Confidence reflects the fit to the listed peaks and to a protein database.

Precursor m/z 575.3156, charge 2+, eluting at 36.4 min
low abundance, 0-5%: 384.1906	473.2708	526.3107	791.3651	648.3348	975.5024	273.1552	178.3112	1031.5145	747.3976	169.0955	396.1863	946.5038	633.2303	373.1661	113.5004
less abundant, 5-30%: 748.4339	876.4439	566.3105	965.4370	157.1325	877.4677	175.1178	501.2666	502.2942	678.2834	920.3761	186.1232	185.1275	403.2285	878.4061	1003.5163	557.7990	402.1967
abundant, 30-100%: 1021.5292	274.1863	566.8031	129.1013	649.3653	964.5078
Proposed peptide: KGSEVFVEVR
Chance of being right: 99%
Competing matches: none
PTMs: none
Calculated monoisotopic mass: 1148.6190 Da
Mass error: -2.0 ppm
Explained intensity: 75%
Order not shown by the fragments: none
Annotated peaks:
mz,ion
175.1178,y1 +R
274.1863,y2 +V
403.2285,y3 +E
502.2942,y4 +V
649.3653,y5 +F
748.4339,y6 +V
877.4677,y7 +E
964.5078,y8 +S
1021.5292,y9 +G
186.1232,b2 +KG
273.1552,b3 +S
402.1967,b4 +E
501.2666,b5 +V
648.3348,b6 +F
747.3976,b7 +V
876.4439,b8 +E
946.5038,y8-H2O
1003.5163,y9-H2O
169.0955,b2-NH3
384.1906,b4-H2O
473.2708,a5
566.3105,p-H2O 2+
566.8031,p-NH3 2+

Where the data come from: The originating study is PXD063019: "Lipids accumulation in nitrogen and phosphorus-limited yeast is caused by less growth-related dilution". Species in the dataset: Yarrowia lipolytica and Rhodotorula toruloides. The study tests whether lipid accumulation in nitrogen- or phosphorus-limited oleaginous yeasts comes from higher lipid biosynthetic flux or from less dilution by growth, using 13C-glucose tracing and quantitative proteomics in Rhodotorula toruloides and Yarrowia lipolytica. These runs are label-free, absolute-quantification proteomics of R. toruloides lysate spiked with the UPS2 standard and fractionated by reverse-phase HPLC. Sample conditions: strain: IFO0880; material: cells; method: label-free data-dependent acquisition, Orbitrap Fusion Lumos. enzyme=trypsin. Fragmentation = HCD.